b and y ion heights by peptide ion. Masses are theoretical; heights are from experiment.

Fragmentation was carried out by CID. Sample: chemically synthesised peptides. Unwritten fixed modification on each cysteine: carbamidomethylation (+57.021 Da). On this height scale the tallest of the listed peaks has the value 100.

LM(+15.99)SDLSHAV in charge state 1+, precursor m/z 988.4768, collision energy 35
326.182 9 y3
413.214 9 y4
463.186 1 b4
526.298 8 y5
576.270 2 b5
641.325 3 y6
663.302 3 b6
728.357 15 y7
800.361 100 b7
871.398 95 b8

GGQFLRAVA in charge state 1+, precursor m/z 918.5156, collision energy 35
390.177 9 b4
416.262 13 y4
503.261 18 b5
529.346 11 y5
659.362 100 b6
676.414 16 y6
730.399 39 b7
804.473 12 y7
829.468 83 b8
861.494 13 y8

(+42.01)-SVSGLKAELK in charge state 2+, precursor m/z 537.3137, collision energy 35
229.118 7 b2
260.197 70 y2
316.150 4 b3
351.231 1 y6^2
373.172 15 b4
379.742 7 y7^2
389.239 4 y3
423.258 64 y8^2
460.277 23 y4
464.261 4 b9^2
472.792 42 y9^2
486.256 13 b5
588.372 24 y5
614.351 1 b6
685.388 14 b7
701.456 12 y6
758.477 46 y7
814.430 100 b8
845.509 46 y8
927.515 9 b9
944.578 2 y9

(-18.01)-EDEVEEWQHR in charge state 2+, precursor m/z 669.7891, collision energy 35
227.066 7 b2
312.178 31 y2
356.109 42 b3
378.183 2 y5^2
440.236 51 y3
442.704 17 y6^2
455.177 40 b4
492.238 28 y7^2
556.760 22 y8^2
584.220 22 b5
626.316 100 y4
713.262 16 b6
755.358 91 y5
884.401 88 y6
899.342 10 b7
983.469 4 y7
1027.400 1 b8
1164.459 12 b9

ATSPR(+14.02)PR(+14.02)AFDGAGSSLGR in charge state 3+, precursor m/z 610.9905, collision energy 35
345.224 1 y3
397.735 2 b7^2
432.257 2 y4
433.254 1 b8^2
519.289 5 y5
527.294 3 b5
564.301 100 b10^2
576.310 8 y6
592.812 7 b11^2
647.347 2 y7
652.839 11 y13^2
656.841 1 b13^2
700.357 2 b14^2
704.369 50 y8
743.873 6 b15^2
786.424 7 y15^2
800.416 7 b16^2
819.396 4 y9
828.926 12 b17^2
829.940 2 y16^2
966.464 2 y10
1037.501 1 y11

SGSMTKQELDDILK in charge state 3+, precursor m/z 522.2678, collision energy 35
187.144 3 y3^2
232.093 6 b3
358.713 6 y6^2
360.671 6 b7^2
373.281 6 y3
425.192 19 b8^2
464.181 11 b5
481.734 17 b9^2
487.264 14 y8^2
488.308 11 y4
539.248 3 b10^2
551.311 11 y9^2
592.276 6 b6
596.761 6 b11^2
601.835 64 y10^2
603.335 47 y5
653.303 6 b12^2
667.355 53 y11^2
709.845 6 b13^2
710.871 100 y12^2
716.419 31 y6
720.334 3 b7
739.382 14 y13^2
845.461 11 y7
849.377 6 b8

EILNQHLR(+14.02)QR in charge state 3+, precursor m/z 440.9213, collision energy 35
237.151 3 y3^2
243.134 8 b2
293.693 9 y4^2
356.218 1 b3
362.222 11 y5^2
368.193 2 b6^2
426.252 15 y6^2
483.273 51 y7^2
539.815 100 y8^2
596.357 2 y9^2

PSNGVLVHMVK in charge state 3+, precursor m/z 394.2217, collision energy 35
147.113 26 y1
185.092 21 b2
246.181 8 y2
257.644 58 y4^2
299.135 7 b3
307.178 36 y5^2
356.156 25 b4
363.720 47 y6^2
377.222 42 y3
402.722 25 b8^2
413.254 4 y7^2
441.765 17 y8^2
455.225 51 b5
468.242 51 b9^2
498.787 43 y9^2
514.281 100 y4
517.776 26 b10^2
542.303 58 y10^2
568.309 39 b6
613.349 64 y5
667.377 10 b7
726.433 49 y6
804.436 3 b8
825.502 3 y7
882.523 4 y8
935.477 1 b9